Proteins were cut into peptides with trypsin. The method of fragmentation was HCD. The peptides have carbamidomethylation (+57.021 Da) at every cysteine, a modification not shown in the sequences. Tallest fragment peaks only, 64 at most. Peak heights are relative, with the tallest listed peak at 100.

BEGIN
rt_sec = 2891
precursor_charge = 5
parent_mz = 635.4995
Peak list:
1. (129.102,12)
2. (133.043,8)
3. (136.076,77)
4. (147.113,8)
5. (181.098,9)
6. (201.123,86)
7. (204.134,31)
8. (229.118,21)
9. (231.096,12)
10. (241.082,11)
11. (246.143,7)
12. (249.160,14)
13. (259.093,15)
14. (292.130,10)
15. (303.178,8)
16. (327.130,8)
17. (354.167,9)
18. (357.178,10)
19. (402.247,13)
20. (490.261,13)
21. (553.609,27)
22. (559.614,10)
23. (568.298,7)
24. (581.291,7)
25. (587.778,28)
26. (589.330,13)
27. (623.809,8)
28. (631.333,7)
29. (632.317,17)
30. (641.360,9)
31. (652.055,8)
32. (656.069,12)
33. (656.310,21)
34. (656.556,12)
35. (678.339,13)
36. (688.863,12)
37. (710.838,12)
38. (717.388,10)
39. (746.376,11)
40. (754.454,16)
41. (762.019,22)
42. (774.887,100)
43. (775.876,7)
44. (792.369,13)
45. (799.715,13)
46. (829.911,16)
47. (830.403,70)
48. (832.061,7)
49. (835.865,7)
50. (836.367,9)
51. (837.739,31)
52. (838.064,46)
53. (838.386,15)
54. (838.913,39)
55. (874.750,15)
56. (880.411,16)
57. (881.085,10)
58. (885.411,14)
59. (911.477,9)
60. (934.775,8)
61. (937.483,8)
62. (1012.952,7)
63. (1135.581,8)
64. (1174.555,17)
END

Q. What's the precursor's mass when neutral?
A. That works out to 3172.461 Da: (m/z − 1.00728) × 5.

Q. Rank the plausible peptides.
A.
* EELYQNLTREQADYCVSHMKPYVDGK 99%

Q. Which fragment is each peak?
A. y1 147.113, y2 204.134, y5 581.291, y6 678.339, y8 937.483, y12++ 710.838, y13++ 792.369, y15++ 885.411, y19+++ 762.019, y20+++ 799.715, y21+++ 837.739, y22+++ 880.411, y23+++ 934.775, b2 259.093, y1-H2O 129.102, b2-H2O 241.082, b3-H2O 354.167, a2 231.096, imm. C(cam) 133.043, imm. Y 136.076
Looks chimeric with: AAVDAGFVPNDMQVGQTGK [z=3] - b4 357.178, y5 490.261, y6 589.330, y7 717.388, y11 1174.555